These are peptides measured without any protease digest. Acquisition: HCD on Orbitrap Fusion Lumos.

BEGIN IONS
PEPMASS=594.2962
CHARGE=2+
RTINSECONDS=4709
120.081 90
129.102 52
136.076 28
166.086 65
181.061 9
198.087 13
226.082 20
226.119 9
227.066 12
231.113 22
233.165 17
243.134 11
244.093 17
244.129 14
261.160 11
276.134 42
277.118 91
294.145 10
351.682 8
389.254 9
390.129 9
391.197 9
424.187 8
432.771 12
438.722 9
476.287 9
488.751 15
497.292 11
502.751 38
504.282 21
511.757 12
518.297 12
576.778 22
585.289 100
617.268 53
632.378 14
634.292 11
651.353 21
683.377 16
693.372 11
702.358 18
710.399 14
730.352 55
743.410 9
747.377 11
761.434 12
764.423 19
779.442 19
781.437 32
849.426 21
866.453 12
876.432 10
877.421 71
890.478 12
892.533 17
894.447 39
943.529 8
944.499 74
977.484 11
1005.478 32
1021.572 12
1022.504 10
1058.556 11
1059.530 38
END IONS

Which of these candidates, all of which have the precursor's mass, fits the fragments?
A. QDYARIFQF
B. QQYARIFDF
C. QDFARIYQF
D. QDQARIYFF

Answer: A
Matched ions (b and y): 12 for A, 4 for B, 8 for C and 6 for D.

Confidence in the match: 0.99
Fragment annotation: 585.289 precursor-H2O++, 277.118 y2-NH3+, 120.081 imm F, 944.499 y7+, 877.421 b7-NH3+, 166.086 y1+, 730.352 b6-NH3+, 617.268 b5-NH3+, 276.134 y2-H2O+, 894.447 b7+, 1059.530 y8+, 502.751 b8-H2O++, 1005.478 b8-NH3+, 781.437 y6+, 136.076 imm Y, 226.082 b2-H2O+, 244.093 b2+, 233.165 int. IF-CO, 710.399 y5+, 866.453 a7+, 511.757 b8++, 227.066 b2-NH3+, 693.372 y5-NH3+, 747.377 b6+, 634.292 b5+, 261.160 int. IF, 876.432 b7-H2O+, 1022.504 b8+, 294.145 y2+, 390.129 b3-NH3+, 438.722 b7-H2O++, 424.187 y3-NH3+
Apparently also in the isolation window: KDFIKFIEF/2 at m/z 593.83, with 244.129 b2+, 391.197 b3+, 504.282 b4+, 632.378 b5+, 683.377 y5+, 779.442 b6+, 892.533 b7+, 943.529 y7+, 1021.572 b8+, 1058.556 y8+